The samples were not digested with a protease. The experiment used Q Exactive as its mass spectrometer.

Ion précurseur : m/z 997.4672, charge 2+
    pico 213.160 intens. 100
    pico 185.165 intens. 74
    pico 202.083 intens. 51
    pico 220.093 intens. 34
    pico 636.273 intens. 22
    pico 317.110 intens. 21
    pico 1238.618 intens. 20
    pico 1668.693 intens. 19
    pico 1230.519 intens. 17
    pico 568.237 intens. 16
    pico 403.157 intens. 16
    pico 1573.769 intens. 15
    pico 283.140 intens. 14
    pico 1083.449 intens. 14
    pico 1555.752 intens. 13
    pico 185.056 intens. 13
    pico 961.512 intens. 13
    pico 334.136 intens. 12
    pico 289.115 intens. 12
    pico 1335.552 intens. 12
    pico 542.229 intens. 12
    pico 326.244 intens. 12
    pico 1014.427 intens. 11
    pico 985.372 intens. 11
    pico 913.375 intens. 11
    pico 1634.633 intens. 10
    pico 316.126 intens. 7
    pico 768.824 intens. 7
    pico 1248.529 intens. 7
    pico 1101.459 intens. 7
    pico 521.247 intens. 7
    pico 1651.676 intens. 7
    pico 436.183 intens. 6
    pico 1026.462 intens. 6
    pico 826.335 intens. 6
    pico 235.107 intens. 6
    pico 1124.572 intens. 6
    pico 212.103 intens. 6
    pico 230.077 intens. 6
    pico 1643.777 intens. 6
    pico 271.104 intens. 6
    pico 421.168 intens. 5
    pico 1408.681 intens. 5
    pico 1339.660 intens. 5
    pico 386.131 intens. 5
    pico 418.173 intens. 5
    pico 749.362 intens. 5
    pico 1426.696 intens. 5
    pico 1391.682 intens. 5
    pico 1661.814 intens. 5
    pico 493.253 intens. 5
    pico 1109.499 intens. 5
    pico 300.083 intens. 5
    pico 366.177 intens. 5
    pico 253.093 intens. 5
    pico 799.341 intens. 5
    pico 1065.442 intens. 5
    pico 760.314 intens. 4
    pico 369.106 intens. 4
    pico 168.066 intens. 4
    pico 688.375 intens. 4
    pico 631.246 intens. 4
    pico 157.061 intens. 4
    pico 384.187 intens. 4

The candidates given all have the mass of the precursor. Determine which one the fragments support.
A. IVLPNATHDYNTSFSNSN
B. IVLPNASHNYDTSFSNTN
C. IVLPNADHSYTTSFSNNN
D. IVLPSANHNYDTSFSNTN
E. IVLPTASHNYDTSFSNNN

A
Totals of matched b and y ions: 13 for A, 3 for B, 4 for C, 3 for D and 3 for E.

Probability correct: 0.99
Peaks accounted for:
220.093,y2
334.136,y3
421.168,y4
568.237,y5
1668.693,y15
213.160,b2
326.244,b3
961.512,b9
1124.572,b10
1238.618,b11
1339.660,b12
1426.696,b13
1573.769,b14
202.083,y2-H2O
316.126,y3-H2O
317.110,y3-NH3
403.157,y4-H2O
1651.676,y15-NH3
826.335,y15-NH3^2
1408.681,b13-H2O
1555.752,b14-H2O
1643.777,b15-NH3
185.165,a2
212.103,int PN
235.107,int SF
253.093,int HD
271.104,int SNS-H2O
283.140,int PNA
289.115,int SNS
384.187,int PNAT
436.183,int SFSN
521.247,int PNATH
636.273,int PNATHD